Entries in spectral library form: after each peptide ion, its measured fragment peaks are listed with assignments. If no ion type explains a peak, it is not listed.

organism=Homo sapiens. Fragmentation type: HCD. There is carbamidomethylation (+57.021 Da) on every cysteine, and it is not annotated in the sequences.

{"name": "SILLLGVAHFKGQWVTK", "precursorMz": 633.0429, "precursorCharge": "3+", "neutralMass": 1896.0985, "peak_list": [[110.0716, 8, "immonium H"], [120.0811, 53, "immonium F"], [129.1026, 49, "y1-H2O"], [130.0863, 14, "y1-NH3"], [147.1131, 33, "y1"], [159.0919, 9, "immonium W"], [173.1288, 100, "a2"], [183.1131, 15, "b2-H2O"], [201.1239, 71, "b2"], [228.1351, 9, "GVA internal"], [248.1609, 18, "y2"], [314.2082, 36, "b3"], [679.3777, 27, "y12++"], [679.8733, 29, "y12++ iso1"], [735.9139, 34, "y13++"], [736.4218, 36, "y13++ iso1"], [792.4561, 31, "y14++"], [846.4827, 7, "y7"], [848.9950, 22, "y15++"], [849.4957, 31, "y15++ iso1"], [993.5524, 17, "y8"]]}
Conf.: 99%

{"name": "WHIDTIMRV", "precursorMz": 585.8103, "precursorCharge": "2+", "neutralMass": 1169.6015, "peak_list": [[86.0982, 42, "immonium L/I"], [110.0718, 59, "immonium H"], [118.0865, 6, "y1"], [159.0918, 27, "immonium W"], [296.1509, 11, "a2"], [324.1469, 100, "b2"], [437.2300, 18, "b3"], [492.7693, 64, "y8++"], [577.2953, 56, "prec-NH3++"], [619.3616, 32, "y5"], [734.3867, 52, "y6"], [847.4714, 89, "y7"], [984.5330, 5, "y8"]]}
Conf.: 99%

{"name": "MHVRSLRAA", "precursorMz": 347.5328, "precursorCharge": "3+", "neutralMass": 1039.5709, "peak_list": [[86.0970, 2, "immonium L/I"], [90.0555, 3, "y1"], [104.0535, 42, "immonium M"], [110.0718, 15, "immonium H"], [161.0921, 2, "y2"], [209.1397, 3, "HV-CO internal"], [237.1340, 3, "HV internal"], [241.1118, 4, "a2"], [269.1074, 12, "b2"], [303.8511, 45, "y8+++"], [317.1928, 2, "y3"], [337.2104, 5, "y6++"], [341.8570, 5, "prec-NH3+++"], [378.2316, 2, "y7-NH3++"], [386.7435, 51, "y7++"], [446.2671, 2, "y8-H2O++"], [446.7598, 14, "y8-NH3++"], [455.2729, 100, "y8++"], [517.3121, 3, "y5"], [656.3837, 3, "y6-NH3"], [755.4515, 2, "y7-NH3"]]}
Conf.: 99%

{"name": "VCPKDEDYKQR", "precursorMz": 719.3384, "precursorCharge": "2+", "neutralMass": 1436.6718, "peak_list": [[133.0431, 4, "immonium C(cam)"], [175.1190, 21, "y1"], [226.1551, 14, "PK internal"], [232.1114, 14, "a2"], [260.1064, 20, "b2"], [303.1776, 4, "y2"], [341.1824, 6, "PKD internal"], [541.2675, 20, "y8++"], [580.7878, 4, "y9-H2O++"], [585.2510, 5, "PKDED internal"], [589.7933, 80, "y9++"], [594.3357, 21, "y4"], [660.8032, 6, "y10-H2O++"], [661.2966, 9, "y10-NH3++"], [669.8090, 38, "y10++"], [709.3657, 7, "y5"], [838.4053, 19, "y6"], [953.4322, 44, "y7"], [1081.5264, 16, "y8"], [1161.5531, 5, "y9-NH3"], [1178.5795, 100, "y9"]]}
Conf.: 90%